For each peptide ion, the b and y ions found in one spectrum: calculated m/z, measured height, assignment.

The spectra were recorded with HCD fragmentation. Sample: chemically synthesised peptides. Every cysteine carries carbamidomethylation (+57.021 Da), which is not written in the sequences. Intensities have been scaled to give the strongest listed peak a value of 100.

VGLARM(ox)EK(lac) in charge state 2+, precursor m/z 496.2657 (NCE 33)
(157.10, 53)(b(2)) (270.18, 34)(b(3)) (341.22, 12)(b(4)) (651.31, 54)(y(4))
(722.35, 100)(y(5)) (835.43, 28)(y(6))

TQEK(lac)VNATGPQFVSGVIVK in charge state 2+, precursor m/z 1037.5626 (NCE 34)
(147.11, 26)(y(1)) (230.11, 100)(b(2)) (246.18, 26)(y(2)) (359.16, 79)(b(3))
(359.27, 32)(y(3)) (458.33, 9)(y(4)) (515.36, 29)(y(5)) (559.27, 73)(b(4))
(602.39, 66)(y(6)) (658.34, 17)(b(5)) (701.46, 30)(y(7)) (772.38, 18)(b(6))
(843.42, 17)(b(7)) (848.52, 21)(y(8)) (944.47, 8)(b(8)) (1073.64, 48)(y(10))
(1130.66, 96)(y(11)) (1231.70, 83)(y(12)) (1302.74, 37)(y(13)) (1416.78, 96)(y(14))
(1515.85, 37)(y(15)) (1715.97, 8)(y(16))

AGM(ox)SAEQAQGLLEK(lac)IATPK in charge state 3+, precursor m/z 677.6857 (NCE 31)
(129.07, 3)(b(2)) (147.11, 43)(y(1)) (244.17, 90)(y(2)) (276.10, 29)(b(3))
(345.21, 100)(y(3)) (363.13, 7)(b(4)) (416.25, 7)(y(4)) (434.17, 19)(b(5))
(486.29, 19)(y(8)++) (529.33, 45)(y(5)) (542.83, 6)(y(9)++) (563.21, 5)(b(6))
(691.27, 10)(b(7)) (729.45, 32)(y(6)) (762.31, 7)(b(8)) (799.44, 5)(y(14)++)
(858.49, 54)(y(7)) (890.37, 10)(b(9)) (947.39, 31)(b(10)) (971.58, 69)(y(8))
(1060.47, 19)(b(11)) (1141.68, 20)(y(10)) (1173.56, 13)(b(12)) (1302.60, 5)(b(13))

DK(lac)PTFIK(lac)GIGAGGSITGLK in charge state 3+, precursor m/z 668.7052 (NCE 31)
(147.11, 31)(y(1)) (159.11, 5)(y(3)++) (260.20, 12)(y(2)) (316.15, 52)(b(2))
(317.22, 4)(y(3)) (331.16, 5)(b(5)++) (402.23, 8)(y(9)++) (413.20, 2)(b(3))
(418.27, 13)(y(4)) (487.29, 1)(y(11)++) (516.27, 2)(b(8)++) (531.35, 4)(y(5))
(601.33, 22)(b(10)++) (615.86, 9)(y(13)++) (618.38, 7)(y(6)) (661.32, 11)(b(5))
(665.36, 3)(b(12)++) (675.40, 21)(y(7)) (693.87, 3)(b(13)++) (732.43, 46)(y(8))
(774.40, 23)(b(6)) (803.46, 20)(y(9)) (860.48, 100)(y(10)) (872.96, 20)(b(17)++)
(973.57, 11)(y(11)) (974.52, 8)(b(7)) (1030.59, 23)(y(12)) (1031.54, 62)(b(8))
(1230.71, 1)(y(13))